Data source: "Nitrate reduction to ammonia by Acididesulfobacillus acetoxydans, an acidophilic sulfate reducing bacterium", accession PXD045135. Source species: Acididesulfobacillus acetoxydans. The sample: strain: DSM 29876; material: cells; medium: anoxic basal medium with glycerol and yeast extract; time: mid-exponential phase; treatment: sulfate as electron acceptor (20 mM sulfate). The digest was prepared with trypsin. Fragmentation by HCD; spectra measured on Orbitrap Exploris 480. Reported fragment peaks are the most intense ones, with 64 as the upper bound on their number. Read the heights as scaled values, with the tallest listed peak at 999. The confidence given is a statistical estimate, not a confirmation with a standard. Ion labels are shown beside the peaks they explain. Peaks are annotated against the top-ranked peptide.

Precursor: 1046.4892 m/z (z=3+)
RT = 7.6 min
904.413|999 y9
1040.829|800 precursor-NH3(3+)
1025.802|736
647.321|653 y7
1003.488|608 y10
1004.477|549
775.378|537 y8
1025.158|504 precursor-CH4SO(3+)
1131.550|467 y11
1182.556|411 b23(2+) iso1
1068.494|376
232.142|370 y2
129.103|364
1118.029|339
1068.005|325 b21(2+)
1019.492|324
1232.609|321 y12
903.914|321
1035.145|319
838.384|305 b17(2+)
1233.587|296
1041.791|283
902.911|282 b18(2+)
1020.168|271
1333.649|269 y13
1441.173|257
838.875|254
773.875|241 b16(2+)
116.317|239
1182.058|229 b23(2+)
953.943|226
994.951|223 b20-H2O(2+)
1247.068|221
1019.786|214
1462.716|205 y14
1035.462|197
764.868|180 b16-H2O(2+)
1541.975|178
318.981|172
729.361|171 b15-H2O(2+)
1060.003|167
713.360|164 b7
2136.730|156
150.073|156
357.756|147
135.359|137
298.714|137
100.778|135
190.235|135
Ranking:
1) KEAGQAQM[Oxidation]NKGAGTSAEETTQVEQGTGAEGR, probability 90%
Modified residues: oxidation on M8; Chemical formula: C123H205N41O53S; Mass error: +4.2 ppm; Intensity explained: 53%; Cleavages seen: 11 of 30; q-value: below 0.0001; Species: Acididesulfobacillus acetoxydans; Order not fixed by the main ion series: K1-Q7, M8-A16, G25-E29, G30-R31